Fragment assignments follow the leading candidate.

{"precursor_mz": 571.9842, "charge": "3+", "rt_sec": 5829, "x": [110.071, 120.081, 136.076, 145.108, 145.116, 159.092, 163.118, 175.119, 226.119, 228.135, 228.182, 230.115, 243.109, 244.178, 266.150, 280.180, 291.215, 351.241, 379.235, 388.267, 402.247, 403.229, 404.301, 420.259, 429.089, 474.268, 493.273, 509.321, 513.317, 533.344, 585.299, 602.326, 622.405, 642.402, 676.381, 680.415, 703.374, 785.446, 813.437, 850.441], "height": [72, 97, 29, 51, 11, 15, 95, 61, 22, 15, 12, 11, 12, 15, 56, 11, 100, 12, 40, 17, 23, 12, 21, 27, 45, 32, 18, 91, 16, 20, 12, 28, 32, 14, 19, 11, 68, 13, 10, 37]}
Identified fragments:
- 175.119: y1
- 403.229: y3
- 474.268: y4
- 602.326: y5
- 703.374: y6
- 850.441: y7
- 244.178: b1
- 509.321: b4
- 622.405: b5
- 585.299: y5-NH3
- 266.150: internal PPA
- 379.235: internal PPAI
- 120.081: Imm-F
Candidate sequences:
* [+144.1021]-VPPAINQFTQALDR | near certain, 99%
Elemental formula: C74[13C]3H124N21[15N]O22
Calculated mass: 1712.9332 Da
Share of listed intensity explained: 45%
Cleavages seen: 9 of 13
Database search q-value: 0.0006
Taxon: Homo sapiens
Measured neutral mass: 1712.931 Da

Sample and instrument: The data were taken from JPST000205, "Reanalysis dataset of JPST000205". Sample origin: Homo sapiens. Quantitative proteomics comparing a metastatic clone of the colorectal cancer cell line HCT116 with its non-metastatic parent clone. Samples were iTRAQ 4-plex labelled (metastatic: 116/117. Sample details: strain: HCT116; material: cells; health: colorectal cancer; itraq mix: metastatic clone (116, 117) vs non-metastatic parent clone (114, 115). Protease: trypsin. Acquisition was done on LTQ Orbitrap Velos.